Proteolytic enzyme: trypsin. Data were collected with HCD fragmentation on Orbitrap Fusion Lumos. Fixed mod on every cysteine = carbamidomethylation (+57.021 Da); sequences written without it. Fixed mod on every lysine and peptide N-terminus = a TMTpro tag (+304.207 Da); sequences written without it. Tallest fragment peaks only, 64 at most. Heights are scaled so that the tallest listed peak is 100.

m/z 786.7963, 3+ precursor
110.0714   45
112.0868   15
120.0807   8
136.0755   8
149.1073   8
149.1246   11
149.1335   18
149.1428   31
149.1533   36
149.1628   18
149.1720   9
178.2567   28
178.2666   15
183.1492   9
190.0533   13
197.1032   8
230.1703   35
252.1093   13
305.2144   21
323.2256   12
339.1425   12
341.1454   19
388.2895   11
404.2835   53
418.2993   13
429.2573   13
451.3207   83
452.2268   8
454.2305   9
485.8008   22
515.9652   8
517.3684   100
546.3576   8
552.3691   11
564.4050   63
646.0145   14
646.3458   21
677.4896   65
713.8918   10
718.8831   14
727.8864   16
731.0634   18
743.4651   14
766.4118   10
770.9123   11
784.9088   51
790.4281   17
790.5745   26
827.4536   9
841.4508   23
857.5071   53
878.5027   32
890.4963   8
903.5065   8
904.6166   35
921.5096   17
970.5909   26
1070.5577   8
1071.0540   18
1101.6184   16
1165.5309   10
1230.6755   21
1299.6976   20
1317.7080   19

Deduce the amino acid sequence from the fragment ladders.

The uncharged mass of the precursor at m/z 786.7963 (3+) is 2357.367 Da.

y fragments, read from the C-terminus, starting with one water and one proton (19.018):
y1 451.3207: +432.3029 = K(+304.21)
y2 564.4050: +113.0843 = L/I
y3 677.4896: +113.0846 = L/I
y4 790.5745: +113.0849 = L/I
y5 904.6166: +114.0421 = N
The whole peptide (MH+) lies 1453.76 above the last y ion, matching a stretch that the mass alone does not identify

b ladder, read from the N-terminal end, beginning with a proton (1.007):
b1 404.2835: +403.2762 = V with the terminal +304.21
b2 517.3684: +113.0849 = L/I
b4 743.4651: +226.0967 = a gap that could be E + P
b5 857.5071: +114.0420 = N
b6 970.5909: +113.0838 = L/I
b8 1230.6755: +260.0846 = a gap that could be E + M
b9 1317.7080: +87.0325 = S

Joining the ladders at b 1317.7080 and y 904.6166: 137.06 = H

Sequence with mass gaps: VL{226.0967}NL{260.0846}SHNLLLK. Any L could be I.

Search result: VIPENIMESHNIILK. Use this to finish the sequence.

PE accounts for the 226.0967 gap (calc. 226.095).
ME accounts for the 260.0846 gap (calc. 260.083).
Whole peptide: calculated 2357.364 Da, measured 2357.367.

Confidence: near certain, 99%
Matched peaks:
y1	451.3207
y2	564.4050
y3	677.4896
y4	790.5745
y5	904.6166
y13++	921.5096
b1	404.2835
b2	517.3684
b4	743.4651
b5	857.5071
b6	970.5909
b8	1230.6755
b9	1317.7080
b10++	727.8864
b11++	784.9088
b12++	841.4508
b9-H2O	1299.6976
b10-H2O++	718.8831
internal HN	252.1093
internal SHN	339.1425
internal PEN	341.1454
internal SHNI	452.2268
internal IPEN	454.2305
immonium H	110.0714
intact tag	305.2144